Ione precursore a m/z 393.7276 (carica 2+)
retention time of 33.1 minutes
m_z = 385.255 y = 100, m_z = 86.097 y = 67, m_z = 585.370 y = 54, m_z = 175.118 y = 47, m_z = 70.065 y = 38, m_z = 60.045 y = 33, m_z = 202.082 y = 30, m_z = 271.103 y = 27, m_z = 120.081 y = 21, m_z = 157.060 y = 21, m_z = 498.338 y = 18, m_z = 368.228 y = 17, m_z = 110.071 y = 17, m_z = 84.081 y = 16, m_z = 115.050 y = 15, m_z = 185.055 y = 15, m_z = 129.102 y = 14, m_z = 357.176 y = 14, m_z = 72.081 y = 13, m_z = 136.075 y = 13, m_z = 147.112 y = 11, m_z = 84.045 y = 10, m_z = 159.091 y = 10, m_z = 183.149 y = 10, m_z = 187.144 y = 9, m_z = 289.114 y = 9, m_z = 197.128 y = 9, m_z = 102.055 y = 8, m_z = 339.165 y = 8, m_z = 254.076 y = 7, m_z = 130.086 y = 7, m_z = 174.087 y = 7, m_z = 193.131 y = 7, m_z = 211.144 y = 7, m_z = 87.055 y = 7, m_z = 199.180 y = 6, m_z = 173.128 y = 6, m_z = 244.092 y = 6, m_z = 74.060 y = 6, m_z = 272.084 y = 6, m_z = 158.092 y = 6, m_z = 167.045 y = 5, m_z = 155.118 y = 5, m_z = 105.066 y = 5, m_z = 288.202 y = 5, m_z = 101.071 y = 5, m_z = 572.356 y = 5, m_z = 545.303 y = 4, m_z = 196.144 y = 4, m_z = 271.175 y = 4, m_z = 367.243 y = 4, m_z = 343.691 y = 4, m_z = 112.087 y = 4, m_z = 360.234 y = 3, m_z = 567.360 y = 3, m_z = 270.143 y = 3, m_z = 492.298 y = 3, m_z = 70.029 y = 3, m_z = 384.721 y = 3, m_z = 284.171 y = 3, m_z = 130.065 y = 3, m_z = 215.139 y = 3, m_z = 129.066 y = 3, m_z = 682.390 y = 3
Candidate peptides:
- SNSLPLR 0.99
Calculated monoisotopic mass: 785.4396 Da; Error: +1.4 ppm; Explained intensity: 62%; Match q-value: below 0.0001; From protein: PLXNA (MEDL_1020, A0A8S3PQ76); Protein's organism: Mytilus edulis
Marked peaks: y1 +R at 175.118; y2 +L at 288.202; y3 +P at 385.255; y4 +L at 498.338; y5 +S at 585.370; b2 +SN at 202.082; b3 +S at 289.114; y1-NH3 at 158.092; y2-NH3 at 271.175; y3-H2O at 367.243; y3-NH3 at 368.228; y5-H2O at 567.360; y6-NH3 at 682.390; b2-NH3 at 185.055; b3-H2O at 271.103; b3-NH3 at 272.084; a1 at 60.045; a2 at 174.087; precursor-H2O^2+ at 384.721; int LP-CO at 183.149; int LP at 211.144; imm. P at 70.065; imm. L/I at 86.097; imm. N at 87.055; imm. R-NH3 at 112.087

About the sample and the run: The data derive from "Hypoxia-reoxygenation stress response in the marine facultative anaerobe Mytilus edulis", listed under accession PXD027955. The origin of the sample is Mytilus edulis. The sample: material: digestive gland mitochondria; extract: phosphoprotein enrichment; treatment: hypoxia-reoxygenation (10 min anoxia, 15 min reoxygenation). Digested with trypsin. Recorded on Q Exactive.